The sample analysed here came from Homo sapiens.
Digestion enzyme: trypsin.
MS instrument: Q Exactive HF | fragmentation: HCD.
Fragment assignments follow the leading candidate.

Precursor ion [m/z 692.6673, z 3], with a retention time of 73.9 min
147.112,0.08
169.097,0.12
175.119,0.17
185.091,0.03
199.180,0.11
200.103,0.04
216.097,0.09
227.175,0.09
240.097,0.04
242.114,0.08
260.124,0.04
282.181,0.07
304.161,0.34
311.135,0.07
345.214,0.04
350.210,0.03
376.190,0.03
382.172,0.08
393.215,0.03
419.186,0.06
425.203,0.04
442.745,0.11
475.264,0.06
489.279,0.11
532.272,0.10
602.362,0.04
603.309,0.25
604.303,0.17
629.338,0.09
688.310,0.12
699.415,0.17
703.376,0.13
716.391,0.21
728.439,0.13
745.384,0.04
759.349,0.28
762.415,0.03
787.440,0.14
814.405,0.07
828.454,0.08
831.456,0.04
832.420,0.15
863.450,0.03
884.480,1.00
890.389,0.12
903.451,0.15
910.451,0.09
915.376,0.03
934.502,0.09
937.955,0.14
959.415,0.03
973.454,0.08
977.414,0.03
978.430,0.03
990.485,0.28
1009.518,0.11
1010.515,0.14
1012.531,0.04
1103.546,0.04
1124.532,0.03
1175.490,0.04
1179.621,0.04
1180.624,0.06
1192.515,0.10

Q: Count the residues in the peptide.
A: The peptide has 19 residues.

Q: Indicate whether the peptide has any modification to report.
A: No.

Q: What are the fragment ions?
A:
169.097 int PA
175.119 y1
216.097 int SQ
282.181 int PAL
304.161 y2
419.186 y3
442.745 y8++
532.272 y4
603.309 y5
688.310 b6
716.391 y6
759.349 b7
787.440 y7
884.480 y8
890.389 b8
959.415 b9-H2O
977.414 b9
1012.531 y9
1175.490 b11-NH3
1192.515 b11

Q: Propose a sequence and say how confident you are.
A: KTDDVEAMSSQPALALDER, confident

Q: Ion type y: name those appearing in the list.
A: y1, y2, y3, y4, y5, y6, y7, y8 and y9.

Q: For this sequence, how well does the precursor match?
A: The error is -1.9 ppm, given a calculated m/z of 692.6686.

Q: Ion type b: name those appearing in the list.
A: b6, b7, b8, b9 and b11.

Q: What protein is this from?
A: Microtubule-associated protein 1B (MAP1B, P46821), residues 1477 to 1495.